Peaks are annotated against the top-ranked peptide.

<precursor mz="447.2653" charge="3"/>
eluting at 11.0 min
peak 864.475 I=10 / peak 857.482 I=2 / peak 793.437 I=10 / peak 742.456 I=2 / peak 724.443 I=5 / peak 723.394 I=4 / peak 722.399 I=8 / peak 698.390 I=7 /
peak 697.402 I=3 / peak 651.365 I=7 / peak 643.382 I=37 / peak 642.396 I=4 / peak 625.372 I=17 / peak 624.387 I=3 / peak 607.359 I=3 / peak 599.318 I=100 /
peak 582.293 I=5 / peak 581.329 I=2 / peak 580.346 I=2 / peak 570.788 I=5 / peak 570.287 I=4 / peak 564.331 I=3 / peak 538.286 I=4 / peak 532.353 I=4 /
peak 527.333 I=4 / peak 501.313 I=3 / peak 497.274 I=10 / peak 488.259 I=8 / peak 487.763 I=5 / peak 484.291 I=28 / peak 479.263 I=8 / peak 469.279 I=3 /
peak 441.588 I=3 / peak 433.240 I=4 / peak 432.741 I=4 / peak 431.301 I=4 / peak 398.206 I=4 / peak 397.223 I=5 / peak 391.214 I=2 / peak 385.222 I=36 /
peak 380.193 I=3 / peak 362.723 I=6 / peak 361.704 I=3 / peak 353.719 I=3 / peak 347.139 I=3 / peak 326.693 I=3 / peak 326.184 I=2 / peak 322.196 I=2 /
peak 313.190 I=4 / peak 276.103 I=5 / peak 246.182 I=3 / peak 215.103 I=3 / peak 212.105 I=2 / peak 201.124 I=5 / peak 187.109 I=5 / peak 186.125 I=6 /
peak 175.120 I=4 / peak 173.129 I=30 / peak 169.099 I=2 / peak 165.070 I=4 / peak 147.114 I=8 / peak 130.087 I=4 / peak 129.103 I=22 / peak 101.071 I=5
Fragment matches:
- 147.11: y_1
- 246.18: y_2
- 431.30: y_4
- 642.40: y_6
- 385.22: b_3
- 484.29: b_4
- 599.32: b_5
- 698.39: b_6
- 129.10: y_1-H2O
- 130.09: y_1-NH3
- 624.39: y_6-H2O
- 625.37: y_6-NH3
- 313.19: y_6-NH3++
- 724.44: y_7-NH3
- 362.72: y_7-NH3++
- 469.28: y_9-H2O++
- 582.29: b_5-NH3
- 441.59: precursor-NH3+++
- 186.13: int(GK)
- 187.11: int(DV-CO)
- 212.11: int(QT[Dehydrated])
- 215.10: int(DV)
- 397.22: int(QT[Dehydrated]GK)
- 101.07: immonium Q
Proposed sequence: RIDVDVQT[Dehydrated]GKVK
Assignment confidence: 65%
Competing matches: none found
Neutral mass: 1338.774 Da

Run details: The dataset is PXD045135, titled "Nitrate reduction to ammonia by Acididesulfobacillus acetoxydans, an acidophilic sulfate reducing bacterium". The sample comes from Acididesulfobacillus acetoxydans. Recorded for this sample: strain: DSM 29876; material: cells; medium: anoxic basal medium with glycerol and yeast extract; time: mid-exponential phase; treatment: sulfate as electron acceptor (20 mM sulfate). Digestion of the proteins employed trypsin. Acquisition details: instrument Orbitrap Exploris 480, fragmentation HCD.